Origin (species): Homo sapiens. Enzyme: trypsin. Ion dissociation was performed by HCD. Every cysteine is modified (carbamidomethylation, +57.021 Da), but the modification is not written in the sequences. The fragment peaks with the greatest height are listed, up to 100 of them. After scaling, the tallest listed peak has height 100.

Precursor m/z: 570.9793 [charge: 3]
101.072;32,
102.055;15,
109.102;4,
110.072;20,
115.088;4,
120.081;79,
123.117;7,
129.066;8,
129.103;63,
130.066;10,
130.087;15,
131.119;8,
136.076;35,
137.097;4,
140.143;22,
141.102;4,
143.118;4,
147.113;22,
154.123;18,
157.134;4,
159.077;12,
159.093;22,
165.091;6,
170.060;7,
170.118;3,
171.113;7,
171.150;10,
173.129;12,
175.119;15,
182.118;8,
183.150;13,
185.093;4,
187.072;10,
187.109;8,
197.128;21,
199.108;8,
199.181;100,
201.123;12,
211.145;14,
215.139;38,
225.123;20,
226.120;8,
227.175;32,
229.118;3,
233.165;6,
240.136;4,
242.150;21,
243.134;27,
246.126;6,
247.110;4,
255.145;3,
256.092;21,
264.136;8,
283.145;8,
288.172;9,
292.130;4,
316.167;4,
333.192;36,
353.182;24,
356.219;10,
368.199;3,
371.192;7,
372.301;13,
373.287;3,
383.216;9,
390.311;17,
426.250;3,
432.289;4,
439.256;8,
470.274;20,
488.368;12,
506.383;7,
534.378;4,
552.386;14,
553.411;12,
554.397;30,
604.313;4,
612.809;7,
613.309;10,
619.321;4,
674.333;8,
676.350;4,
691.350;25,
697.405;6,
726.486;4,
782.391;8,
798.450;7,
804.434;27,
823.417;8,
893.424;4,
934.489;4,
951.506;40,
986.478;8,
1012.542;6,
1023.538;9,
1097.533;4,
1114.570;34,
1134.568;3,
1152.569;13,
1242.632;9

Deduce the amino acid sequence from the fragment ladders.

Precursor m/z = 570.9793, charge = 3+, neutral mass = 1709.916 Da.

Series: y; read from: C-terminus; start: water plus a proton (19.018):
y1 147.113: +128.095 = K
y2 333.192: +186.079 = W
y4 604.313: +271.121 = perhaps D + R (order unknown)
y5 691.350: +87.037 = S
y6 804.434: +113.084 = L/I
y7 951.506: +147.072 = F
y8 1114.570: +163.064 = Y
y9 1242.632: +128.062 = Q
From the final y ion to the whole peptide (MH+): 468.29 = unidentified residues

From the N-terminus, the b series, with one proton (1.007) as its origin:
b2 227.175: +226.168 = a gap consistent with L/I + L/I
b3 356.219: +129.044 = E

b 356.219 plus y 1242.632 differs from the neutral mass plus two protons by 113.08 = L/I

Together the steps give {226.168}ELQYFLS{271.121}WK, with each open stretch written as its mass. Leu and Ile weigh the same, so both are written L.

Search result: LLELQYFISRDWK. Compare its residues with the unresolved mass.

LL accounts for the 226.168 gap (calc. 226.168).
RD accounts for the 271.121 gap (calc. 271.128).
The peptide's calculated mass is 1709.914 Da.

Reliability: 0.99
Annotation:
immonium Q 101.072
immonium E 102.055
immonium F 120.081
y1-H2O 129.103
y1-NH3 130.087
immonium Y 136.076
y1 147.113
immonium W 159.093
a2 199.181
b2 227.175
y2-NH3 316.167
y2 333.192
int ELQ-H2O 353.182
b3 356.219
int ELQ 371.192
y4 604.313
y9-H2O++ 612.809
y9-NH3++ 613.309
y5-NH3 674.333
y5 691.350
y6 804.434
y7-NH3 934.489
y7 951.506
y8-NH3 1097.533
y8 1114.570
y9 1242.632